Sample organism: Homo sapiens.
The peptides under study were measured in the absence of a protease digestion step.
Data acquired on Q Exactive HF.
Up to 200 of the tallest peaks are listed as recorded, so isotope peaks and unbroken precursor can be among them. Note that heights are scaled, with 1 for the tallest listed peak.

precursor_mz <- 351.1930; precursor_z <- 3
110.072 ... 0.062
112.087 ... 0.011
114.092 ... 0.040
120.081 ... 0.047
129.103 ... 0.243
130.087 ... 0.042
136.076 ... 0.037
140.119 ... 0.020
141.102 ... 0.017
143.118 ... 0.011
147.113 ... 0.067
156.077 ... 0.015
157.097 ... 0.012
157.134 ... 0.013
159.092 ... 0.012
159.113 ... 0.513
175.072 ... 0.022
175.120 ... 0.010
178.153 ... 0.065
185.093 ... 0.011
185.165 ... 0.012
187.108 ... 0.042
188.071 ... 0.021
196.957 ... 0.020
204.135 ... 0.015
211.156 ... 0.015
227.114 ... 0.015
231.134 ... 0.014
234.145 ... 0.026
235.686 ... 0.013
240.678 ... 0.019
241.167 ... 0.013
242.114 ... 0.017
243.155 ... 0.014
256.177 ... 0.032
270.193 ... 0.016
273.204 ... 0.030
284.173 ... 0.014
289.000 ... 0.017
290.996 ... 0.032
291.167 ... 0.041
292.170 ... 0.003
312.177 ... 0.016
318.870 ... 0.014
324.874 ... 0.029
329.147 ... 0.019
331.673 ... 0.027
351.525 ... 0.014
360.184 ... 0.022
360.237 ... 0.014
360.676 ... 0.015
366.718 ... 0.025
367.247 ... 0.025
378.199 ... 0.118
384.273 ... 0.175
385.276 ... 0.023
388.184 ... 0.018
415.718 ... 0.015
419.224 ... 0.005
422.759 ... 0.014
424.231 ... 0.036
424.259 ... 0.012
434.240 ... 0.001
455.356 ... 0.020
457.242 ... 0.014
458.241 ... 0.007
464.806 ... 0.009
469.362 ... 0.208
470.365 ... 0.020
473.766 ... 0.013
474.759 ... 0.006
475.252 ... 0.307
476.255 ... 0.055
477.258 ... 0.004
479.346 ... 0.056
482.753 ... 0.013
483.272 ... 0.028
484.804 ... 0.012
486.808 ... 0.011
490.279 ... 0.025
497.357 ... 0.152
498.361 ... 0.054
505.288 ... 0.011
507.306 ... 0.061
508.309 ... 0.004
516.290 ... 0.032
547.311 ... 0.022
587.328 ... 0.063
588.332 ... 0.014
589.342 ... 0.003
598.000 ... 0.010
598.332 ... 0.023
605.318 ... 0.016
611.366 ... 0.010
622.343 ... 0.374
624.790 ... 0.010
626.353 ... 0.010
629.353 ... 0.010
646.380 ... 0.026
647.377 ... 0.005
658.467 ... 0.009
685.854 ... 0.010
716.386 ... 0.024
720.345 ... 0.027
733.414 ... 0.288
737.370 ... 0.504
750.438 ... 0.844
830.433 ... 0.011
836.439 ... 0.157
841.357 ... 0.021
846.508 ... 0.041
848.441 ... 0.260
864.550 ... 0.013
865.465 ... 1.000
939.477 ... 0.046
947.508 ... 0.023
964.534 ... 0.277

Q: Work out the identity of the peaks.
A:
  112.09 immonium R-NH3
  120.08 immonium F
  129.10 y1-H2O
  130.09 y1-NH3
  147.11 y1
  159.11 a2
  187.11 b2
  204.14 y2
  360.24 y3
  366.72 y6-H2O^2
  415.72 b7-H2O^2
  424.23 y7-H2O^2
  473.77 y8-H2O^2
  490.28 y4-NH3
  507.31 y4
  508.31 y4 iso1
  547.31 int. SRFR
  646.38 y5-NH3
  733.41 y6-NH3
  750.44 y6
  830.43 b7-H2O
  848.44 b7
  865.47 y7
  947.51 y8-NH3
  964.53 y8

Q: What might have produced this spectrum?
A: SVDSRFRGK, 99%

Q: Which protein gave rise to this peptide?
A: N-acetylaspartate synthetase (NAT8L, Q8N9F0), residues 214 to 222.